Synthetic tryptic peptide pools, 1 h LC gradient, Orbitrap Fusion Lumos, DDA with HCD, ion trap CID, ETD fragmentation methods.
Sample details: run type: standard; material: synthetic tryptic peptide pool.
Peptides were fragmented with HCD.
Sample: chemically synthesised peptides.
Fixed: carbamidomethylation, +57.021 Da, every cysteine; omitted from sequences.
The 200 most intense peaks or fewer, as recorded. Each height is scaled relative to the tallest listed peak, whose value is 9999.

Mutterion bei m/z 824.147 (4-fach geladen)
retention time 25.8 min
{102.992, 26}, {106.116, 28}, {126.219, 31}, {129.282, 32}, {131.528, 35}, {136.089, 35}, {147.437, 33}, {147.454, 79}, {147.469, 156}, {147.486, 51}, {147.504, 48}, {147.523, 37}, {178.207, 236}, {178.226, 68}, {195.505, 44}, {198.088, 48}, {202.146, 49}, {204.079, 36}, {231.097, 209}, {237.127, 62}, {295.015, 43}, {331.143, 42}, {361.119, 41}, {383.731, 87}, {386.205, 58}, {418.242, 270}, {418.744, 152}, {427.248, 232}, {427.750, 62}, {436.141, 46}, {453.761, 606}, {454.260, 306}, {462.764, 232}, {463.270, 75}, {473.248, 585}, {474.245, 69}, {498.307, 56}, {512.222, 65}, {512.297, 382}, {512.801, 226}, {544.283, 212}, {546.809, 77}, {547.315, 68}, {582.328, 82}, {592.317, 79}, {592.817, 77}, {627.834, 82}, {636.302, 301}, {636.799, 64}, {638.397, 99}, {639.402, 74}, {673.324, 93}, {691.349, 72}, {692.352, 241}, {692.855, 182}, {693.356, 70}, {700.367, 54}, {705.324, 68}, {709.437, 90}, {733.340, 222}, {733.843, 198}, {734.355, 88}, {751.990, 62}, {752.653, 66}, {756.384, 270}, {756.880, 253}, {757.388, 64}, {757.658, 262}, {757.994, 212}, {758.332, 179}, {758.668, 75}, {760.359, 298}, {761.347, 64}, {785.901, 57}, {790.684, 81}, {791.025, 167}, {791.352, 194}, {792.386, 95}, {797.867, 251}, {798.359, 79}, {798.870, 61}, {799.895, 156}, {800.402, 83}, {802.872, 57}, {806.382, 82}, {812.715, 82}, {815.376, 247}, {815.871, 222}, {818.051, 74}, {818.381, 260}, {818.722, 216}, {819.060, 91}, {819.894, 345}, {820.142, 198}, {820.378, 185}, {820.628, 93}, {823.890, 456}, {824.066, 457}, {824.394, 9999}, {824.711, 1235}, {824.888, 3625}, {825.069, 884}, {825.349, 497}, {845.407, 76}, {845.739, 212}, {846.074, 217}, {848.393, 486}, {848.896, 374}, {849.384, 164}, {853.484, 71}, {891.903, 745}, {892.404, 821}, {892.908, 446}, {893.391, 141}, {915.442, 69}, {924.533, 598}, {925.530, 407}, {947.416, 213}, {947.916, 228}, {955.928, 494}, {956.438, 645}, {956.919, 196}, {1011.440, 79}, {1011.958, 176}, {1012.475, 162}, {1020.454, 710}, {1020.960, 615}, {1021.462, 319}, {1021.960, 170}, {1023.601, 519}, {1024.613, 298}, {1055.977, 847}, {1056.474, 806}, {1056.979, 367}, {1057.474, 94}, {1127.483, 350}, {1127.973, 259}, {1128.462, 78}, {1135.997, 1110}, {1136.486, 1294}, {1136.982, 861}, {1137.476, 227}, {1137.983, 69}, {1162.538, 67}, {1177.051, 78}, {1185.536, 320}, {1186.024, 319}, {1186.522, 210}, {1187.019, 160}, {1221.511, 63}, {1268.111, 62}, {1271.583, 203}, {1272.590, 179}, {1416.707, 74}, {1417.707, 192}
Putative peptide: LRPTAVAGSAVCAEQSTEGHPGSGNVSEAPGSGR, high
Modified residues: only the fixed ones | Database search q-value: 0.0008 | Precursor neutral mass: 3292.559 Da | Residues whose order the peaks leave open: L1-V6, G19-H20, P21-V26, P30-R34
What each peak is: {"473.248": "y5+", "237.127": "y5++", "544.283": "y6+ +A", "673.324": "y7+ +E", "760.359": "y8+ +S", "1271.583": "y14+", "636.302": "y14++", "733.340": "y16++ +GH", "797.867": "y17++ +E", "848.393": "y18++ +T", "891.903": "y19++ +S", "955.928": "y20++ +Q", "1020.454": "y21++ +E", "1055.977": "y22++ +A", "1135.997": "y23++ +C", "757.658": "y23+++", "1185.536": "y24++ +V", "790.684": "y24+++", "638.397": "b6+", "709.437": "b7+ +A", "383.731": "b8++ +G", "853.484": "b9+ +S", "427.248": "b9++", "924.533": "b10+ +A", "462.764": "b10++", "1023.601": "b11+ +V", "512.297": "b11++", "592.317": "b12++ +C", "627.834": "b13++ +A", "692.352": "b14++ +E", "756.384": "b15++ +Q", "799.895": "b16++ +S", "845.407": "b26+++", "956.438": "y10-NH3+", "1012.475": "y11-H2O+", "947.416": "y20-NH3++", "1011.440": "y21-H2O++", "1127.483": "y23-NH3++", "418.242": "b9-H2O++", "453.761": "b10-H2O++", "819.894": "precursor-NH3++++", "231.097": "internal TE", "331.143": "internal AVC", "361.119": "internal CAE", "418.744": "b9-H2O++ 13C", "427.750": "b9++ 13C", "454.260": "b10-H2O++ 13C", "463.270": "b10++ 13C", "474.245": "y5+ 13C", "512.801": "b11++ 13C", "592.817": "b12++ 13C", "636.799": "y14++ 13C", "639.402": "b6+ 13C", "692.855": "b14++ 13C", "693.356": "b14++ 13C2", "733.843": "y16++ 13C", "734.355": "y16++ 13C2", "756.880": "b15++ 13C", "757.388": "b15++ 13C2", "757.994": "y23+++ 13C", "758.332": "y23+++ 13C2", "758.668": "y23+++ 13C3", "791.025": "y24+++ 13C", "791.352": "y24+++ 13C2", "798.359": "y17++ 13C", "798.870": "y17++ 13C2", "800.402": "b16++ 13C", "820.142": "precursor-NH3++++ 13C", "845.739": "b26+++ 13C", "846.074": "b26+++ 13C2", "848.896": "y18++ 13C", "849.384": "y18++ 13C2", "892.404": "y19++ 13C", "892.908": "y19++ 13C2", "925.530": "b10+ 13C", "947.916": "y20-NH3++ 13C", "1011.958": "y21-H2O++ 13C", "1020.960": "y21++ 13C", "1021.462": "y21++ 13C2", "1021.960": "y21++ 13C3", "1024.613": "b11+ 13C", "1056.474": "y22++ 13C", "1056.979": "y22++ 13C2", "1057.474": "y22++ 13C3", "1127.973": "y23-NH3++ 13C", "1128.462": "y23-NH3++ 13C2", "1136.486": "y23++ 13C", "1136.982": "y23++ 13C2", "1137.476": "y23++ 13C3", "1186.024": "y24++ 13C", "1186.522": "y24++ 13C2", "1187.019": "y24++ 13C3", "1272.590": "y14+ 13C"}